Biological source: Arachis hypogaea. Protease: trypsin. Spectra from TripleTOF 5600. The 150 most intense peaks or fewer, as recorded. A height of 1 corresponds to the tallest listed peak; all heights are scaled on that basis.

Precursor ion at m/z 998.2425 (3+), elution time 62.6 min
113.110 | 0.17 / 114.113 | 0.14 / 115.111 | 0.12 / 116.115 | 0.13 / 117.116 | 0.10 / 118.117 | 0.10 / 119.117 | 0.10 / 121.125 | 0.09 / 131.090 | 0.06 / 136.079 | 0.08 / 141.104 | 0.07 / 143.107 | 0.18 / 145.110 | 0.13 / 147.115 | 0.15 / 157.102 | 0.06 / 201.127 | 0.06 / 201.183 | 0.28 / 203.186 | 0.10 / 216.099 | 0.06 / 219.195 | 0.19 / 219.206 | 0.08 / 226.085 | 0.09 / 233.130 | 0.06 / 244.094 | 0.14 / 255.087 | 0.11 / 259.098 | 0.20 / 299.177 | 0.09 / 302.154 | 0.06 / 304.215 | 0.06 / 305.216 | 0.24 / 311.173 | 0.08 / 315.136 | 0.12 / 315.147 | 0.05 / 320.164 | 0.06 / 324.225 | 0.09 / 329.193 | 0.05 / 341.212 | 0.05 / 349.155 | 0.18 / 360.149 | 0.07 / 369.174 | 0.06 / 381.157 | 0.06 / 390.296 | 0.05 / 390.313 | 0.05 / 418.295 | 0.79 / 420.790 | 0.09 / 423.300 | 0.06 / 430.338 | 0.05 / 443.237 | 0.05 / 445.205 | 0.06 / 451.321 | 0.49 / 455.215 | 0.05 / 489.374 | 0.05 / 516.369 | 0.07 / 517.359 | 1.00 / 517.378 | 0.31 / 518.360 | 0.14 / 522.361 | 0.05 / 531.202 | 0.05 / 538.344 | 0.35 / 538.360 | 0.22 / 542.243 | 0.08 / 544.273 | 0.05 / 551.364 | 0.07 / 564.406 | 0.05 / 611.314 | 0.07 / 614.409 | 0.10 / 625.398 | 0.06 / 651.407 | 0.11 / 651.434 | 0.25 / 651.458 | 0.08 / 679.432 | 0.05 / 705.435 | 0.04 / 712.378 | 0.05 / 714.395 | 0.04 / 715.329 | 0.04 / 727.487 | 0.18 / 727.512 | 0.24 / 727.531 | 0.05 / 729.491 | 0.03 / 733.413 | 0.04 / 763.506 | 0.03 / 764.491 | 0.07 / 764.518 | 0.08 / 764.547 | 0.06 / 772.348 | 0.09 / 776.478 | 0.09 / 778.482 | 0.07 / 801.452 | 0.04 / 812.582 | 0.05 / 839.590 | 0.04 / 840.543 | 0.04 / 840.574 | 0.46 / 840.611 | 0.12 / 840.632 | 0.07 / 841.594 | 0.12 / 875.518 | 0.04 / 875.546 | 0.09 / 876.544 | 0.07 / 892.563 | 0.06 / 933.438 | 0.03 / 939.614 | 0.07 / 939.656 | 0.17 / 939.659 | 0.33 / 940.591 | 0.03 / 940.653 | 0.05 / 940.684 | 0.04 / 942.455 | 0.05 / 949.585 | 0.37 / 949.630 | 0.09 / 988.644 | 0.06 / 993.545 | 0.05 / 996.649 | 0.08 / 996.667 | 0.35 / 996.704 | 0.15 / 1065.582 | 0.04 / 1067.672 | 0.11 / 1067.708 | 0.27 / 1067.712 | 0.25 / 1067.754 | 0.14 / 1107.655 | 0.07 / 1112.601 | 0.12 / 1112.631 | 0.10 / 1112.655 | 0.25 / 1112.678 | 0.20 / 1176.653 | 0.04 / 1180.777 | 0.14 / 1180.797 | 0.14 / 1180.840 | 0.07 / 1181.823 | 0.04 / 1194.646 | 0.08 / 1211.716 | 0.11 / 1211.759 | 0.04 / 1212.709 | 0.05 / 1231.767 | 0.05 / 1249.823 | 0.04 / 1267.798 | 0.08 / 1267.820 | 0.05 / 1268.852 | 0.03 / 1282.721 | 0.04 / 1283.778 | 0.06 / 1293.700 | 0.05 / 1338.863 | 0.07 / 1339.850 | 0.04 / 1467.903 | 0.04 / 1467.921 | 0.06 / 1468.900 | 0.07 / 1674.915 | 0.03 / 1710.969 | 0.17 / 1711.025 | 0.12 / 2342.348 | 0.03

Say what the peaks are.
y1 451.321; y2 538.344; y3 651.434; y4 764.518; y5 892.563; y6 949.585; y7 1112.655; y8 1211.716; b1 418.295; b2 517.359; b3 614.409; b4 727.512; b5 840.574; b6 939.656; b8 1067.712; b9 1180.797; b10 1267.820; b11 1338.863; b12 1467.921; b14 1710.969; b20 2342.348; y5-NH3 875.546; b10-H2O 1249.823; a1 390.296; a2 489.374; a5 812.582; int. PIL 324.225; reporter ion 113.110; reporter ion 114.113; reporter ion 115.111; reporter ion 116.115; reporter ion 117.116; reporter ion 118.117; reporter ion 119.117; b2 isotope 518.360; y5-NH3 isotope 876.544; b6 isotope 940.653; y8 isotope 1212.709

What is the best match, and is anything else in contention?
{"[iTRAQ8plex]-IVPILVGALSAENEAVYGQLLSK[iTRAQ8plex]": 0.99}

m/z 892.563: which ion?
For m/z 892.563, the assignment is y5: the last 5 residues (QLLSK), charge 1+.

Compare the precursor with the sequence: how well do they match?
The error is -13.8 ppm relative to the theoretical m/z of 998.2563.

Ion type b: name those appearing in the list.
b1, b2, b3, b4, b5, b6, b8, b9, b10, b11, b12, b14 and b20.